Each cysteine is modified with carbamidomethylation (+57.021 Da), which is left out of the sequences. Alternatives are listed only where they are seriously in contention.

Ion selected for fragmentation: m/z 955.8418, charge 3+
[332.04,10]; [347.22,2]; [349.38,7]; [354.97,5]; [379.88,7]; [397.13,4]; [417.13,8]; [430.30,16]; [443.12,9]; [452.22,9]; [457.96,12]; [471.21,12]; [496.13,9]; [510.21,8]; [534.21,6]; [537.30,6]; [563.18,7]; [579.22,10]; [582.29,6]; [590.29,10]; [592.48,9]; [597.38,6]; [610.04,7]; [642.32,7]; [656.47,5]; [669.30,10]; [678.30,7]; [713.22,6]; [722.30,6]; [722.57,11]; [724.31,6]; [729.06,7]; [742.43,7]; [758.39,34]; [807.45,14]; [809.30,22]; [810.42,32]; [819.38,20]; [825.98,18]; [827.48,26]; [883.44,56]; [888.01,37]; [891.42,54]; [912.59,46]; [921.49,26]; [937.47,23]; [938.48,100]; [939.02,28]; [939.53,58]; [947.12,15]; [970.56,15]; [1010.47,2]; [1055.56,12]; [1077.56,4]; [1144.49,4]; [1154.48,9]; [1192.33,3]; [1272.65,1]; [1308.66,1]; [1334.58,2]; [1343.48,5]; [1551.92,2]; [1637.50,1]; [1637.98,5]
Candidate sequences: {"SPIVIDLAASGAVSIDHQTLSMTQLAAR": "90%"}
Formula: C123H209N35O41S
Monoisotopic mass: 2864.5066 Da
Precursor error: -1.1 ppm
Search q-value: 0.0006
Protein match: Biopolymer transporter ExbD (BAE30_15640, A0A1E7YS91)
Peaks accounted for:
b19++ 938.48
y17-H2O++ 912.59
b18++ 888.01
y15-H2O++ 827.48
y17++ 921.49
b8 809.30
y4 430.30
y21-H2O++ 1055.56
b23++ 1154.48
y9++ 496.13
b5 510.21
y6-NH3 642.32
a6 597.38
b12-H2O 1077.56
b4 397.13

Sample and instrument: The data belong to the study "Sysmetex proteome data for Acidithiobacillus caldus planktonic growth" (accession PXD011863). Species of origin: Acidithiobacillus caldus. Experimental condition: material: planktonic cells. The proteins had been digested by trypsin. The instrument used was LTQ Orbitrap Elite. Expect fragment mass errors of up to 0.5 m/z.